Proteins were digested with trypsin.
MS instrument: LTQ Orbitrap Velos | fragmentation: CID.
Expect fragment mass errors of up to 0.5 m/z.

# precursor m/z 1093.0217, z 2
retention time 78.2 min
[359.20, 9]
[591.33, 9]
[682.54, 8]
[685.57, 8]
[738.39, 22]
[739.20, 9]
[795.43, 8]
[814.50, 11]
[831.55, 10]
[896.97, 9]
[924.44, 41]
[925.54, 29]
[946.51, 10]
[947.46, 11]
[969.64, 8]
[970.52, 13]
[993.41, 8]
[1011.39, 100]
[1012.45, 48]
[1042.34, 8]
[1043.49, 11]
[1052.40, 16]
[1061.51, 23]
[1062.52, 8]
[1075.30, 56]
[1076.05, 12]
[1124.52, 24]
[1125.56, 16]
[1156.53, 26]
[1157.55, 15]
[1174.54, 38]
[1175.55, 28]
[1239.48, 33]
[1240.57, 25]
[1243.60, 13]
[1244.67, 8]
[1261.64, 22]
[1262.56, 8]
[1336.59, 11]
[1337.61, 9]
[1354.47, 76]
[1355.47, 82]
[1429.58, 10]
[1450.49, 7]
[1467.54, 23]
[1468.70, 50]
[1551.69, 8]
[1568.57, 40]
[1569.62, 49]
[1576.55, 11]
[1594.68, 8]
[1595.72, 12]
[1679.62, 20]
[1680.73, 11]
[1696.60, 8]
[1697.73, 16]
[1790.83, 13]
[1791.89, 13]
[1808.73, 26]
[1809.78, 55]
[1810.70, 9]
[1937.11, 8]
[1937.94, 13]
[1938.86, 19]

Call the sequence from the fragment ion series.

From precursor m/z 1093.0217 and charge 2+, the neutral mass comes to 2184.029 Da.

Starting from water plus a proton (19.018), the y series reads from the C-terminus:
y(n) 591.33: +572.31 = an unresolved gap
y(n) 738.39: +147.06 = perhaps F, or M(+15.99)
y(n) 924.44: +186.05 = W
y(n) 1011.39: +86.95 = S
y(n) 1124.52: +113.13 = L/I
y(n) 1239.48: +114.96 = D
y(n) 1354.47: +114.99 = D
y(n) 1467.54: +113.07 = L/I
y(n) 1568.57: +101.03 = T
y(n) 1696.60: +128.03 = K/Q
y(n) 1809.78: +113.18 = L/I
Taking the last y ion from MH+ leaves 375.26 = an unresolved gap

Stepping through the b ions from the N-terminus, beginning from a proton (1.007):
b(n) 831.55: +830.54 = an unresolved gap
b(n) 946.51: +114.96 = D
b(n) 1061.51: +115.00 = D
b(n) 1174.54: +113.03 = L/I
b(n) 1261.64: +87.10 = S
b(n) 1594.68: +333.04 = a gap that fits F + W, or M(+15.99) + W (order open)
b(n) 1808.73: +214.05 = a gap that fits D + V, or L/I + T (order open)
b(n) 1937.94: +129.21 = E
Spacing between the final b ion and MH+ minus water: 229.09 = a gap that fits D + N, or K/Q + T (order open)

Sequence with mass gaps: [gap 375.26]L(K/Q)TLDDLSW[gap 147.06][gap 214.05]E[gap 229.09]. L stands for leucine or isoleucine, which have the same mass.

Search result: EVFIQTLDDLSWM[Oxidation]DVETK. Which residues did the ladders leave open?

- EVF: calculated 375.179, observed 375.26
- M[Oxidation]: calculated 147.035, observed 147.06
- DV: calculated 214.095, observed 214.05
- TK: calculated 229.143, observed 229.09
The whole peptide comes to 2184.030 Da, against 2184.029 measured.

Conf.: confident
Assignments: y8 (1011.39); y11 (1354.47); y15 (1809.78); y13 13C (1569.62); y8 13C (1012.45); y7 (924.44); y13 (1568.57); b10 (1174.54); y10 (1239.48); y7 13C (925.54); b10 13C (1175.55); b10-18 (1156.53); b15 (1808.73); y10 13C (1240.57); y9 (1124.52); b9 (1061.51); y12 (1467.54); b11 (1261.64); y6 (738.39); y14-17 (1679.62); y16-18 (1938.86); y9 13C (1125.56); b16 (1937.94); b11-18 (1243.60); b15-18 13C (1791.89); b15-18 (1790.83); y11-18 (1336.59); b13-18 (1576.55); b9-18 (1043.49); y14-17 13C (1680.73); b7-17 (814.50); b8 (946.51); b12-18 (1429.58); b7 (831.55); y6 13C (739.20); y3-18 or b3-17 (359.20); y11-18 13C (1337.61); y5 (591.33); y15 13C (1810.70); b13 (1594.68); y13-17 (1551.69); b11 13C (1262.56); y8-18 (993.41); y14 (1696.60); b9 13C (1062.52); y12-17 (1450.49)